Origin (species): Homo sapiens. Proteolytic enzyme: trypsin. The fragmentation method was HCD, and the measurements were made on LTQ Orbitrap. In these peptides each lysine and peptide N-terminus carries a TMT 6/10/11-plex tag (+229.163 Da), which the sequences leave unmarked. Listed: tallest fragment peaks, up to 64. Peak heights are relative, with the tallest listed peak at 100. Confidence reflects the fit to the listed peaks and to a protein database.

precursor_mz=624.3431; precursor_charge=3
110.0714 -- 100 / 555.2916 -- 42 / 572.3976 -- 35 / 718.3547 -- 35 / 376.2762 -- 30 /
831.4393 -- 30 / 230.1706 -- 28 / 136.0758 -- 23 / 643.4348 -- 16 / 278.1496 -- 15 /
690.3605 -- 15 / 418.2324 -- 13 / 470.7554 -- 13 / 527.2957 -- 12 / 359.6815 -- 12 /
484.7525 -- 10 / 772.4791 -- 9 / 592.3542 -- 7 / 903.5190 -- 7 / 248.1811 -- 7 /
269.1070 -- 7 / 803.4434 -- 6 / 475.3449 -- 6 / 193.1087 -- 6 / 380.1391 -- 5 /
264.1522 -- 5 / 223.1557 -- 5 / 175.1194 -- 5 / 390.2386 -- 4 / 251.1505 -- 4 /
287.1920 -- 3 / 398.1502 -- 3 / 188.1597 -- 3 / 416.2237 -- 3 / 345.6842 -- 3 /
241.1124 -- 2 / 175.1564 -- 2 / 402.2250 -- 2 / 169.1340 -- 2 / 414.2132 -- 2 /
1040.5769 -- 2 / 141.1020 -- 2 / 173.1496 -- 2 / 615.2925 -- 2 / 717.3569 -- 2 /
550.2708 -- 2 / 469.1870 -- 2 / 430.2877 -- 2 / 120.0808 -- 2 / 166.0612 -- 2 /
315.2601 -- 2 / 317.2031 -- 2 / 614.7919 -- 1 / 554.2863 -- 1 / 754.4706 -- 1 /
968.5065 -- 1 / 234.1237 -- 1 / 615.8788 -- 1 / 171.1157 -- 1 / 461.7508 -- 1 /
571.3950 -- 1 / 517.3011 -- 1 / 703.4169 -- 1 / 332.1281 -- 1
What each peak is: y_1 376.2762 | y_2 475.3449 | y_3 572.3976 | y_4 643.4348 | y_5 772.4791 | y_6 903.5190 | y_7 1040.5769 | b_1 287.1920 | b_2 418.2324 | b_3 555.2916 | b_3²⁺ 278.1496 | b_4 718.3547 | b_4²⁺ 359.6815 | b_5 831.4393 | b_5²⁺ 416.2237 | b_6 968.5065 | b_6²⁺ 484.7525 | b_7²⁺ 550.2708 | b_8²⁺ 614.7919 | y_5-H2O 754.4706 | a_2 390.2386 | a_3 527.2957 | a_4 690.3605 | a_5 803.4434 | internal LH-CO 223.1557 | internal MH-CO 241.1124 | internal LH 251.1505 | internal MH 269.1070 | internal MEA 332.1281 | internal HME-H2O 380.1391 | internal HME 398.1502 | internal HYL 414.2132 | internal HMEA 469.1870 | Imm-H 110.0714 | Imm-Y 136.0758 | intact tag 230.1706 | b_8²⁺ isotope 615.2925
Suggested sequence: GMHYLHMEAPVK (prob. 0.99)
Backbone bonds with an ion: 11 of 11
Protein: Mitogen-activated protein kinase kinase kinase 20 (MAP3K20, Q9NYL2)
Protein's organism: Homo sapiens
Residues whose order the peaks leave open: none